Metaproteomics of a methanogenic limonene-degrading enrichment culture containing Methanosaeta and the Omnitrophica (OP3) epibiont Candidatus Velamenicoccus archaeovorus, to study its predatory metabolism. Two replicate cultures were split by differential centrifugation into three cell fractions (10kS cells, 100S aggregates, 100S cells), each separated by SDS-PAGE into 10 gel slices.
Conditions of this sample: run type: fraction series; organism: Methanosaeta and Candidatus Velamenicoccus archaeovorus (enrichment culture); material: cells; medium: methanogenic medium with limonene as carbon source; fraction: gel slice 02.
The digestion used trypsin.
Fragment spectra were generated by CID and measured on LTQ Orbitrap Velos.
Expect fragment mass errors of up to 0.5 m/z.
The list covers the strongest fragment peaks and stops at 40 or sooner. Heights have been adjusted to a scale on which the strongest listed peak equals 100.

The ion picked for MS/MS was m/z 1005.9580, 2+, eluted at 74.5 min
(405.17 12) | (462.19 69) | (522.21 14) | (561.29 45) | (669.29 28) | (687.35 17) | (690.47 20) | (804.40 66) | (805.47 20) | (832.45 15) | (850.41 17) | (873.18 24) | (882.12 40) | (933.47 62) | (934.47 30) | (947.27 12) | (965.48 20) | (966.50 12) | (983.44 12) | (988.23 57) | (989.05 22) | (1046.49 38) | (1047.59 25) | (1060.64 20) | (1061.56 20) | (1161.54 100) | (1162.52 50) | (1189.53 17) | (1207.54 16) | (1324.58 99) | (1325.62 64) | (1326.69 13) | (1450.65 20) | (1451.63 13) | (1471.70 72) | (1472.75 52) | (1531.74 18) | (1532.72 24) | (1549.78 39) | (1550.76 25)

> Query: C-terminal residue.
R, arginine.

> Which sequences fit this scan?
{"TFSGFFYDLENEVGTER": "very strong"}

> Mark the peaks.
1161.54 = y10; 1324.58 = y11; 1471.70 = y12; 462.19 = y4; 804.40 = y7; 1325.62 = y11 isotope; 933.47 = y8; 1472.75 = y12 isotope; 1162.52 = y10 isotope; 561.29 = y5; 882.12 = y15²⁺; 1549.78 = b13; 1046.49 = y9; 934.47 = y8 isotope; 669.29 = b6-H2O; 1550.76 = b13 isotope; 1047.59 = y9 isotope; 1532.72 = b13-NH3; 805.47 = y7 isotope; 690.47 = y6; 1450.65 = b12; 1060.64 = b9-H2O; 965.48 = b8; 1531.74 = b13-H2O; 687.35 = b6; 850.41 = b7; 1189.53 = b10-H2O; 1207.54 = b10; 832.45 = b7-H2O; 522.21 = b5-H2O; 1451.63 = b12 isotope; 405.17 = y3; 966.50 = b8 isotope

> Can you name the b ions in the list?
b6, b7, b8, b10, b12 and b13.

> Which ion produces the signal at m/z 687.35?
m/z 687.35 = b6; the first 6 residues (TFSGFF), charge 1+.